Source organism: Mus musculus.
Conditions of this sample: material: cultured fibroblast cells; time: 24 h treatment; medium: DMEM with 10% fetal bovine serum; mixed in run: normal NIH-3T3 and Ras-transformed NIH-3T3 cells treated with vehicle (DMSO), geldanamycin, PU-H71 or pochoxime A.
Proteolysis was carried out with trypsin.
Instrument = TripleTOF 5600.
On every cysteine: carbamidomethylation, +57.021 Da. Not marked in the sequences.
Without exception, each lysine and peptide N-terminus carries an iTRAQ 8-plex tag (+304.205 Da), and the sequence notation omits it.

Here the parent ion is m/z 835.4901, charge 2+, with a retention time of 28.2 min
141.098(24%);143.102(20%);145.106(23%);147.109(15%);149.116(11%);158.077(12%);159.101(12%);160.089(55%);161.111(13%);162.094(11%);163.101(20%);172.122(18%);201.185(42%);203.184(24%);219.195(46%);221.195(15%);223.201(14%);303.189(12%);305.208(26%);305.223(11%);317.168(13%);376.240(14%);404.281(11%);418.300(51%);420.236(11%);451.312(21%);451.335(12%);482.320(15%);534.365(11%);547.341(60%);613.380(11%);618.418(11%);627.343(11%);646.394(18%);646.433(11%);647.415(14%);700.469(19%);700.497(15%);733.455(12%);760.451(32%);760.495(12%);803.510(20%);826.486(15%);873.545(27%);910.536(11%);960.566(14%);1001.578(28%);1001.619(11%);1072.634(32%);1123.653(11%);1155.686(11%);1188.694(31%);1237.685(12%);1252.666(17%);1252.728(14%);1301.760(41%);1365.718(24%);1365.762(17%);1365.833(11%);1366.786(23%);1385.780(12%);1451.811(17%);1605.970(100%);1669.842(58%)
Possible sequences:
1. LEVNLQAM[+15.9949]K, probability 0.99
Modifications: oxidation on M8
Theoretical neutral mass: 1668.9694 Da
Mass error: -2.2 ppm
Matched intensity: 26%
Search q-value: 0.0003
Order not fixed by the main ion series: V3-N4
Ion assignments: 547.341 (b2), 418.300 (b1), 760.451 (b4), 1072.634 (b7), 1188.694 (y8-CH4SO), 1001.578 (b6), 873.545 (b5), 451.312 (y1), 1252.666 (y8), 826.486 (parent-H2O²⁺), 733.455 (y4-CH4SO), 910.536 (y5), 618.418 (a3), 1123.653 (y7)